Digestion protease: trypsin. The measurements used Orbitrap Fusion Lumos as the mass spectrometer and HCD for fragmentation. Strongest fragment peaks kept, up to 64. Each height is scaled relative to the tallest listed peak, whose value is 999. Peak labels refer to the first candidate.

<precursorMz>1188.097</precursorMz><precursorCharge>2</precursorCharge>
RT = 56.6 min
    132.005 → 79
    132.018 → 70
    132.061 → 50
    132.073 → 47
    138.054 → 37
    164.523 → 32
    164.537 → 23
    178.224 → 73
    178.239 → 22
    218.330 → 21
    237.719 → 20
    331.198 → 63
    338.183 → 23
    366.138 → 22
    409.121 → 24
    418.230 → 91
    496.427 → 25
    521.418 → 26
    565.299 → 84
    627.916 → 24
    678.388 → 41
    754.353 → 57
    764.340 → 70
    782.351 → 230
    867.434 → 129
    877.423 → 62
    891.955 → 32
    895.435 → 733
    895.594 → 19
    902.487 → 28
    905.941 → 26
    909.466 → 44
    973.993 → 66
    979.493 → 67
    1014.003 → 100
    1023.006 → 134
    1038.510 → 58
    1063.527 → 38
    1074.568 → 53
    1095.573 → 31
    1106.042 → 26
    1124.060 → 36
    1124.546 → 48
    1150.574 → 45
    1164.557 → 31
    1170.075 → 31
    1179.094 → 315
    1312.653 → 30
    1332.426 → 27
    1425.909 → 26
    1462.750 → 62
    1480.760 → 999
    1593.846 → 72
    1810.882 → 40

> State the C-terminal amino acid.
The residue is lysine (K).

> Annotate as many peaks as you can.
y3 +PSK = 331.198 | y4 +S = 418.230 | y5 +F = 565.299 | y6 +I = 678.388 | y8 +SH = 902.487 | y10 +TA = 1074.568 | y12 +TH = 1312.653 | y14 +PA = 1480.760 | y15 +I = 1593.846 | y17++ +SH = 909.466 | y18++ +E = 973.993 | y19++ +E = 1038.510 | b6 = 782.351 | b7 +I = 895.435 | b9 +PA = 1063.527 | b10 +T = 1164.557 | b16 = 1810.882 | b16++ = 905.941 | b17++ +F = 979.493 | b18++ +S = 1023.006 | y14-H2O = 1462.750 | b6-H2O = 764.340 | b7-H2O = 877.423 | b18-H2O++ = 1014.003 | b20-H2O++ = 1106.042 | a6 = 754.353 | a7 = 867.434 | p-H2O++ = 1179.094 | int(SHI) = 338.183

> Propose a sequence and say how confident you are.
  WLEESHIPATHTASHIFSPSK: 99%

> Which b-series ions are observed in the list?
b6, b7, b9, b10, b16, b17 and b18.